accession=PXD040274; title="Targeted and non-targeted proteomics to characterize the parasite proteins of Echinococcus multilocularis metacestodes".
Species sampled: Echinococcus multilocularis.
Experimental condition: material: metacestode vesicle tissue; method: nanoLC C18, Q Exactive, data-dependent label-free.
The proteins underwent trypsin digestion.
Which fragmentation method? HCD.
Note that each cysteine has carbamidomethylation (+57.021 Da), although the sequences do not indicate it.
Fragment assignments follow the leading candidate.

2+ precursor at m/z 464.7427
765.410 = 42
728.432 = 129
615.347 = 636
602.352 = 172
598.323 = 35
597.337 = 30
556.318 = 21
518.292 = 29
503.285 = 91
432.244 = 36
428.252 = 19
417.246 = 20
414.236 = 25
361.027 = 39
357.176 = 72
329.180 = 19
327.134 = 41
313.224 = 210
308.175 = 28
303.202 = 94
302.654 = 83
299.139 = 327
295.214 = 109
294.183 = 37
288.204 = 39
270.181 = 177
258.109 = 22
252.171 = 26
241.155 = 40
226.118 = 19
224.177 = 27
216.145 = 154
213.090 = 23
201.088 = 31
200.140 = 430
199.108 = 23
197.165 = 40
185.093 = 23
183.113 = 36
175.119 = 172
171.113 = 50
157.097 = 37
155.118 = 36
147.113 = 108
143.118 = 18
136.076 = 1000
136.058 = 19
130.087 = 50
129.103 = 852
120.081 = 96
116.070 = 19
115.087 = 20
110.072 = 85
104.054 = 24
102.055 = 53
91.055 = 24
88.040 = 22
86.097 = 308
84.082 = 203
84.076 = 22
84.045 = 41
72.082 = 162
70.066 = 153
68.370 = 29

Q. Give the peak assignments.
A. 147.113 -> y1 +K, 303.202 -> y3 +GV, 432.244 -> y4 +E, 503.285 -> y5 +A, 602.352 -> y6 +V, 765.410 -> y7 +Y, 327.134 -> b2 +YY, 129.103 -> y1-H2O, 130.087 -> y1-NH3, 414.236 -> y4-H2O, 299.139 -> a2, 258.109 -> AEG internal, 357.176 -> VAEG internal, 72.082 -> imm. V, 84.045 -> imm. E-H2O, 84.082 -> imm. K-NH3, 102.055 -> imm. E, 136.076 -> imm. Y

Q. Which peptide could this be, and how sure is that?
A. YYVAEGVK
Match probability: 99%
Runners-up: none close
Probably mixed in: AKIPTLER (2+, m/z 464.29): 175.119 -> y1, 200.140 -> b2, 313.224 -> b3, 417.246 -> y3, 518.292 -> y4, 615.347 -> y5, 728.432 -> y6